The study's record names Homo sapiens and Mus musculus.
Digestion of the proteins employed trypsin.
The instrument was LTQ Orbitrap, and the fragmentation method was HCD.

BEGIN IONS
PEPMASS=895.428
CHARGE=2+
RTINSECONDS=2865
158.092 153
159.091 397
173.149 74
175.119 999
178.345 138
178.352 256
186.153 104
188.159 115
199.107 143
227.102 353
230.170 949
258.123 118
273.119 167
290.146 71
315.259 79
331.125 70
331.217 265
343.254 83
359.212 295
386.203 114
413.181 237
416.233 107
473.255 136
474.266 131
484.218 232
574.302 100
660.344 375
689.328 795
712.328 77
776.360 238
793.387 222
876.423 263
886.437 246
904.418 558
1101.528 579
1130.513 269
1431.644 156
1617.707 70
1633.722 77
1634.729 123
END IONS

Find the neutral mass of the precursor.
The m/z less the proton mass (1.00728), all multiplied by 2, is 1788.841 Da.

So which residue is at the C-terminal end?
Residue: arginine (R).

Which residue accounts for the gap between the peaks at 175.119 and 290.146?
The spacing comes out at 115.027. That corresponds to aspartate (D), residue mass 115.027.

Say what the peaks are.
y1 at 175.12; y2 at 290.15; y4 at 474.27; y5 at 660.34; y7 at 886.44; y9 at 1101.53; y13 at 1431.64; b1 at 359.21; b2 at 416.23; b3 at 473.26; b4 at 574.30; b5 at 689.33; b6 at 776.36; b7 at 904.42; b9 at 1130.51; y1-NH3 at 158.09; y2-NH3 at 273.12; y3-NH3 at 386.20; a1 at 331.22; a7 at 876.42; int(PE-CO) at 199.11; int(PE) at 227.10; int(WA) at 258.12; int(DSQ) at 331.13; int(PEW) at 413.18; int(PEWA) at 484.22; int(PEWALD) at 712.33; immonium W at 159.09; cleaved tag at 230.17

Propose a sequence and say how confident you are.
(+229.16)-EGGTDSQPEWALDR (prob. 0.99)

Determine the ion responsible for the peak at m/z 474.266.
The m/z 474.266 peak is y4, meaning the last 4 residues (ALDR), charge 1+.